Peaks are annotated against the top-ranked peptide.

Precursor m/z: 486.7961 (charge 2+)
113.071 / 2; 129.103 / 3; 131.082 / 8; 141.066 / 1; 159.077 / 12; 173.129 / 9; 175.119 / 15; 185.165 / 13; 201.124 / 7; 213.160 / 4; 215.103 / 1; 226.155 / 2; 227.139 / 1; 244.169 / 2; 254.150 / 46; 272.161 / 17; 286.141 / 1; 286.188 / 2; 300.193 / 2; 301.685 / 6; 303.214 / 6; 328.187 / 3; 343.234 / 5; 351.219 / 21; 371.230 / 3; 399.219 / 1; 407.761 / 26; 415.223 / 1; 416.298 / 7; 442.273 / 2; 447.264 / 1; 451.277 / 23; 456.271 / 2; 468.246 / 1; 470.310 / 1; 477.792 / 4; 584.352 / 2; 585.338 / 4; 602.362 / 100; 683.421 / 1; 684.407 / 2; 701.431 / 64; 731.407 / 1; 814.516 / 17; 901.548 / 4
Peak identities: 175.12 -> y1+ +R; 303.21 -> y2+ +K; 416.30 -> y3+ +I; 244.17 -> y4++ +A; 602.36 -> y5+ +D; 301.69 -> y5++; 701.43 -> y6+ +V; 351.22 -> y6++; 814.52 -> y7+ +L; 407.76 -> y7++; 901.55 -> y8+ +S; 451.28 -> y8++; 159.08 -> b2+ +AS; 272.16 -> b3+ +L; 371.23 -> b4+ +V; 286.19 -> y2-NH3+; 470.31 -> y4-NH3+; 584.35 -> y5-H2O+; 585.34 -> y5-NH3+; 683.42 -> y6-H2O+; 684.41 -> y6-NH3+; 442.27 -> y8-H2O++; 141.07 -> b2-H2O+; 254.15 -> b3-H2O+; 468.25 -> b5-H2O+; 131.08 -> a2+; 343.23 -> a4+; 477.79 -> precursor-H2O++; 173.13 -> internal SL-CO; 185.17 -> internal LV-CO; 201.12 -> internal SL; 213.16 -> internal LV; 215.10 -> internal VD; 286.14 -> internal VDA; 300.19 -> internal SLV; 328.19 -> internal LVD
Best candidate: ASLVDAIKR - 0.99
Chemical formula: C42H77N13O13
Share of listed intensity explained: 97%
Bonds covered: 8 of 8
Precursor neutral mass: 971.578 Da

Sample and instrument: The sample: run type: standard. Fragmentation: HCD. Sample: chemically synthesised peptides.